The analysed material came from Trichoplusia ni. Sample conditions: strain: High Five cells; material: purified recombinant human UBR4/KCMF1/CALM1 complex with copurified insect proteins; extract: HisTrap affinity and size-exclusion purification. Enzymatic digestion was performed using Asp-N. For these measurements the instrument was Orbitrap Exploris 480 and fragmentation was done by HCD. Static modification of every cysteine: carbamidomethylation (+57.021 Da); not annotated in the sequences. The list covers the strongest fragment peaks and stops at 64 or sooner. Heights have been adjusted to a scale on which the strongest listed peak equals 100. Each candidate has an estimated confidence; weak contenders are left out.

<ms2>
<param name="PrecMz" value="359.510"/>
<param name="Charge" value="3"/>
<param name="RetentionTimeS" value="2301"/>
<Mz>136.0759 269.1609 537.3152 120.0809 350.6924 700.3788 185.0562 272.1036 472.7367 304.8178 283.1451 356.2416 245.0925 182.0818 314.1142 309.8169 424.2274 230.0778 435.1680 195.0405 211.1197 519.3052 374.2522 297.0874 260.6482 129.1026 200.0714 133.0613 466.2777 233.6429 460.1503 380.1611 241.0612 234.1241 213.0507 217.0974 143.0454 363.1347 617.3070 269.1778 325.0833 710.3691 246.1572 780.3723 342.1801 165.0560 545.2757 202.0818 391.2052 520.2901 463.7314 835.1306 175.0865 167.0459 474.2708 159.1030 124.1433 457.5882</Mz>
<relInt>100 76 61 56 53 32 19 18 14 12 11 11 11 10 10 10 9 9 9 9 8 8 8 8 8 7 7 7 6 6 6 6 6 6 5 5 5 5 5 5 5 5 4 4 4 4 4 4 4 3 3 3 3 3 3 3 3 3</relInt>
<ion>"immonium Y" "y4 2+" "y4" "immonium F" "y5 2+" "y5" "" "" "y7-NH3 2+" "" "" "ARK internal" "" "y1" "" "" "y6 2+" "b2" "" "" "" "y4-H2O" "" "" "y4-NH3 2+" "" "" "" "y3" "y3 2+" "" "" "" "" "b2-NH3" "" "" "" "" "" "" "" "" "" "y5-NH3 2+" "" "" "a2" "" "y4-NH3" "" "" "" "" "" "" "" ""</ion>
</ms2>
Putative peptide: DNFYARKY, probability 99%
Mods: none
Share of listed intensity explained: 65%
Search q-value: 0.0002
Protein's organism: Trichoplusia ni
Observed mass: 1075.508 Da
Stretches of unproven order: D1-N2, R6-K7